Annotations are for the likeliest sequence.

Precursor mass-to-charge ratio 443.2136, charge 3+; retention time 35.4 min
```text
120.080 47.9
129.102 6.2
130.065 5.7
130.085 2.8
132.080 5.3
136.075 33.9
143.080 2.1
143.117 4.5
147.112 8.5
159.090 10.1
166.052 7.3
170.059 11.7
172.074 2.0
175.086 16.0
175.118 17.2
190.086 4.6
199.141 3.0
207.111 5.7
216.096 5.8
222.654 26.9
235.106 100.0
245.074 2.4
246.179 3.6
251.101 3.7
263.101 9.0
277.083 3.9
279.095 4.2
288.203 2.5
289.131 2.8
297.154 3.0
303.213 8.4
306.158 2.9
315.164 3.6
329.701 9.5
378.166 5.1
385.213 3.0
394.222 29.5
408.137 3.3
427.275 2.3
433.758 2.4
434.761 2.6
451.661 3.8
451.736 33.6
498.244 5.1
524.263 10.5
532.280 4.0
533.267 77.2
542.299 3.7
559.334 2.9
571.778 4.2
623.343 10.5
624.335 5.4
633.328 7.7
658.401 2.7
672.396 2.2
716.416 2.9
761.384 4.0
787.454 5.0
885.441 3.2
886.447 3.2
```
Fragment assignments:
ion	m/z
y(1)	175.118
y(3)^2+	222.654
y(5)	658.401
y(5)^2+	329.701
y(6)^2+	394.222
y(7)^2+	451.736
y(8)^2+	533.267
b(2)	263.101
y(3)-17	427.275
y(4)-17	542.299
y(7)-17	885.441
y(8)-18^2+	524.263
a(2)	235.106
internal DE	245.074
internal YD-28	251.101
internal YD	279.095
internal YDE	408.137
immonium F	120.080
immonium Y	136.075
y(7)-17 isotope	886.447
Possible identities:
#1 DFYDEVDIRR | 99%
Modified residues: none
Chemical formula: C58H86N16O20
Precursor mass error: -1.1 ppm
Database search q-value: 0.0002
Source protein: Translation initiation factor eIF2B subunit epsilon (eif-2bepsilon, Q18994)
Taxon: Caenorhabditis elegans
Stretches of unproven order: D1-F2, V6-D7, I8-R9

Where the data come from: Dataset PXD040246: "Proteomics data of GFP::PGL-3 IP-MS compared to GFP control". The material is from Caenorhabditis elegans. Experimental condition: material: embryos; treatment: heat stress (26 °C); extract: GFP-Trap immunoprecipitation. Digestion of the proteins employed trypsin. How were the spectra acquired? On Orbitrap Exploris 480, using HCD.